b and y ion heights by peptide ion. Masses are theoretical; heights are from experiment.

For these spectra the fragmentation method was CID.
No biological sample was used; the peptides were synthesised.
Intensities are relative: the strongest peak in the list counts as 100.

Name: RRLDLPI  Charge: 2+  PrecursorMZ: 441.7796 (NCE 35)
229.155 / 29 <y_2>
271.164 / 100 <b_4 2+>
313.210 / 7 <b_2>
327.706 / 20 <b_5 2+>
342.239 / 33 <y_3>
363.729 / 19 <y_6 2+>
376.232 / 12 <b_6 2+>
426.294 / 5 <b_3>
541.320 / 32 <b_4>
654.405 / 5 <b_5>
751.457 / 2 <b_6>

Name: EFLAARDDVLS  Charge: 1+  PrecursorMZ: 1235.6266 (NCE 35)
532.277 / 2 <b_5>
688.378 / 7 <b_6>
704.357 / 2 <y_6>
775.394 / 3 <y_7>
803.405 / 22 <b_7>
846.432 / 12 <y_8>
918.432 / 100 <b_8>
959.516 / 4 <y_9>
1017.500 / 18 <b_9>
1106.584 / 32 <y_10>
1130.584 / 52 <b_10>

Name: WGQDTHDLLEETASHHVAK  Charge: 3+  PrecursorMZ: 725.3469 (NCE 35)
218.150 / 3 <y_2>
227.642 / 5 <y_4 2+>
244.108 / 3 <b_2>
296.172 / 2 <y_5 2+>
317.218 / 6 <y_3>
339.688 / 5 <y_6 2+>
363.154 / 1 <b_6 2+>
372.167 / 7 <b_3>
375.206 / 6 <y_7 2+>
420.667 / 1 <b_7 2+>
425.730 / 13 <y_8 2+>
454.277 / 17 <y_4>
477.209 / 3 <b_8 2+>
487.194 / 9 <b_4>
490.251 / 10 <y_9 2+>
533.751 / 7 <b_9 2+>
554.773 / 8 <y_10 2+>
588.241 / 9 <b_5>
591.336 / 16 <y_5>
598.273 / 7 <b_10 2+>
611.315 / 15 <y_11 2+>
662.794 / 7 <b_11 2+>
667.857 / 26 <y_12 2+>
678.368 / 27 <y_6>
713.318 / 100 <b_12 2+>
749.405 / 20 <y_7>
792.352 / 9 <b_14 2+>
793.900 / 15 <y_14 2+>
840.327 / 3 <b_7>
844.424 / 24 <y_15 2+>
850.453 / 24 <y_8>
860.882 / 7 <b_15 2+>
901.937 / 44 <y_16 2+>
929.411 / 23 <b_16 2+>
953.411 / 8 <b_8>
965.966 / 16 <y_17 2+>
978.945 / 16 <b_17 2+>
979.496 / 58 <y_9>
994.477 / 49 <y_18 2+>
1014.464 / 45 <b_18 2+>
1066.495 / 7 <b_9>
1108.538 / 8 <y_10>
1195.538 / 6 <b_10>
1221.622 / 6 <y_11>
1324.580 / 5 <b_11>

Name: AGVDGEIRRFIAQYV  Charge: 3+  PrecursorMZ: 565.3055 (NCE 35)
228.134 / 2 <b_3>
281.150 / 14 <y_2>
343.161 / 2 <b_4>
480.245 / 3 <y_4>
526.804 / 13 <y_8 2+>
551.294 / 1 <b_10 2+>
583.346 / 1 <y_9 2+>
607.836 / 10 <b_11 2+>
643.354 / 7 <b_12 2+>
676.378 / 10 <y_11 2+>
707.383 / 77 <b_13 2+>
733.891 / 21 <y_12 2+>
783.425 / 18 <y_13 2+>
788.915 / 100 <b_14 2+>
798.410 / 2 <b_8>
811.936 / 10 <y_14 2+>

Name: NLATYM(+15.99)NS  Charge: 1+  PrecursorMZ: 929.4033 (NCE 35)
299.171 / 2 <b_3>
367.128 / 43 <y_3>
400.219 / 11 <b_4>
530.192 / 67 <y_4>
563.282 / 36 <b_5>
631.239 / 100 <y_5>
702.276 / 79 <y_6>
710.318 / 47 <b_6>
815.360 / 29 <y_7>
824.361 / 47 <b_7>

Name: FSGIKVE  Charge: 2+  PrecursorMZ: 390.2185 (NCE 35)
148.060 / 3 <y_1>
235.108 / 49 <b_2>
247.129 / 2 <y_2>
292.129 / 2 <b_3>
316.684 / 1 <y_6 2+>
375.224 / 8 <y_3>
405.213 / 3 <b_4>
488.308 / 3 <y_4>
533.308 / 1 <b_5>
545.329 / 100 <y_5>
632.377 / 25 <b_6>

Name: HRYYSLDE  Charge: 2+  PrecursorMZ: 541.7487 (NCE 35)
263.087 / 11 <y_2>
294.167 / 5 <b_2>
310.651 / 1 <b_4 2+>
354.167 / 4 <b_5 2+>
376.171 / 1 <y_3>
410.709 / 8 <b_6 2+>
457.231 / 1 <b_3>
463.203 / 3 <y_4>
468.222 / 100 <b_7 2+>
620.294 / 11 <b_4>
707.326 / 4 <b_5>
789.330 / 2 <y_6>
820.410 / 16 <b_6>
935.437 / 7 <b_7>
945.431 / 2 <y_7>

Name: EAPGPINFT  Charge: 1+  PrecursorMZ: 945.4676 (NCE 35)
565.298 / 1 <b_6>
591.314 / 2 <y_5>
679.341 / 1 <b_7>
745.388 / 100 <y_7>
826.409 / 14 <b_8>

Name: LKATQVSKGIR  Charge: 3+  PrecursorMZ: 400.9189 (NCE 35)
242.186 / 4 <b_2>
280.679 / 1 <y_5 2+>
345.224 / 3 <y_3>
394.243 / 3 <y_7 2+>
444.767 / 7 <y_8 2+>
473.319 / 2 <y_4>
480.285 / 100 <y_9 2+>
544.333 / 11 <y_10 2+>
560.352 / 3 <y_5>
659.420 / 1 <y_6>

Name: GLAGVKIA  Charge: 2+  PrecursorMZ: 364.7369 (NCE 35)
171.113 / 36 <b_2>
203.139 / 5 <y_2>
242.150 / 20 <b_3>
279.684 / 11 <y_6 2+>
299.171 / 5 <b_4>
320.213 / 5 <b_7 2+>
331.234 / 11 <y_3>
336.226 / 1 <y_7 2+>
398.240 / 12 <b_5>
430.302 / 8 <y_4>
487.324 / 44 <y_5>
526.335 / 7 <b_6>
558.361 / 100 <y_6>
639.419 / 20 <b_7>

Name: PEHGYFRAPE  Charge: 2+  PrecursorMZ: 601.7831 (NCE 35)
227.103 / 7 <b_2>
245.113 / 17 <y_2>
316.150 / 62 <y_3>
364.162 / 5 <b_3>
366.161 / 2 <b_6 2+>
444.212 / 2 <b_7 2+>
472.251 / 12 <y_4>
479.730 / 10 <b_8 2+>
488.735 / 100 <y_8 2+>
528.257 / 24 <b_9 2+>
553.257 / 55 <y_9 2+>
584.246 / 64 <b_5>
619.320 / 14 <y_5>
731.315 / 12 <b_6>
782.383 / 19 <y_6>
839.405 / 24 <y_7>
887.416 / 2 <b_7>
958.453 / 5 <b_8>
976.464 / 5 <y_8>
1055.506 / 2 <b_9>

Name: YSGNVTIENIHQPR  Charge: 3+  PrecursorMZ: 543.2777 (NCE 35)
175.119 / 2 <y_1>
251.103 / 9 <b_2>
269.148 / 1 <y_4 2+>
272.172 / 4 <y_2>
382.712 / 3 <y_6 2+>
400.230 / 4 <y_3>
422.167 / 3 <b_4>
447.233 / 6 <y_7 2+>
503.775 / 21 <y_8 2+>
521.235 / 14 <b_5>
537.289 / 12 <y_4>
554.299 / 38 <y_9 2+>
603.833 / 18 <y_10 2+>
622.283 / 2 <b_6>
650.373 / 2 <y_5>
660.855 / 8 <y_11 2+>
678.831 / 3 <b_12 2+>
689.365 / 100 <y_12 2+>
727.357 / 2 <b_13 2+>
732.881 / 46 <y_13 2+>
735.367 / 2 <b_7>
893.459 / 1 <y_7>
978.453 / 1 <b_9>
1107.591 / 1 <y_9>

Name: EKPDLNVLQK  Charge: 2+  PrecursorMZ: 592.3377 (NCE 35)
388.255 / 1 <y_3>
463.769 / 6 <y_8 2+>
527.816 / 4 <y_9 2+>
583.309 / 100 <b_5>
601.367 / 2 <y_5>
714.451 / 3 <y_6>
926.531 / 47 <y_8>
1037.563 / 1 <b_9>

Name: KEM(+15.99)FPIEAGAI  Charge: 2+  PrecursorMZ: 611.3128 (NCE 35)
203.139 / 4 <y_2>
260.160 / 5 <y_3>
331.198 / 7 <y_4>
405.180 / 3 <b_3>
460.240 / 7 <y_5>
481.736 / 2 <b_8 2+>
510.247 / 19 <b_9 2+>
545.766 / 100 <b_10 2+>
552.249 / 25 <b_4>
573.324 / 1 <y_6>
670.377 / 18 <y_7>
762.385 / 11 <b_6>
817.445 / 4 <y_8>
891.428 / 16 <b_7>
962.465 / 19 <b_8>
964.481 / 1 <y_9>
1019.487 / 13 <b_9>
1090.524 / 12 <b_10>